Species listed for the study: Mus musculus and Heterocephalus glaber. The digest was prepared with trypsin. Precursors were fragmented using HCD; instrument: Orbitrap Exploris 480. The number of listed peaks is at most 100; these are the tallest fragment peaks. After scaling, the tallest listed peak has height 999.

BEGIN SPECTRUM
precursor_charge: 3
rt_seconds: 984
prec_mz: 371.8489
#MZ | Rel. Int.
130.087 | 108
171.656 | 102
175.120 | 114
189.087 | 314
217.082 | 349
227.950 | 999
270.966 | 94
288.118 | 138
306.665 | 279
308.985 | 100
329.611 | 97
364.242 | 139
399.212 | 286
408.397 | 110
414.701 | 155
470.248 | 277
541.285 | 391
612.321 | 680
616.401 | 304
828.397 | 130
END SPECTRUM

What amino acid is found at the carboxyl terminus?
Arginine (R)

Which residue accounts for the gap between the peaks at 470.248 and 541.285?
Between the peaks lies a gap of 71.037, matching alanine (A), for which the residue mass is 71.037.

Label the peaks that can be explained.
175.12 = y1 | 399.21 = y3 | 470.25 = y4 | 541.29 = y5 | 612.32 = y6 | 306.67 = y6(2+) | 828.40 = y8 | 414.70 = y8(2+) | 189.09 = SE-28 internal | 217.08 = SE internal | 288.12 = SEA internal

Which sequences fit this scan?
DGLSEAAAHSR
Reliability: 99%

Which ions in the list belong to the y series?
y1, y3, y4, y5, y6 and y8.

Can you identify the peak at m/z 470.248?
That's y4 at m/z 470.248, in other words the last 4 residues (AHSR), charge 1+.

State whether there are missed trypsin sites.
There are none.

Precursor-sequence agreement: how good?
Using the theoretical m/z of 371.8476, one obtains an error of +3.4 ppm.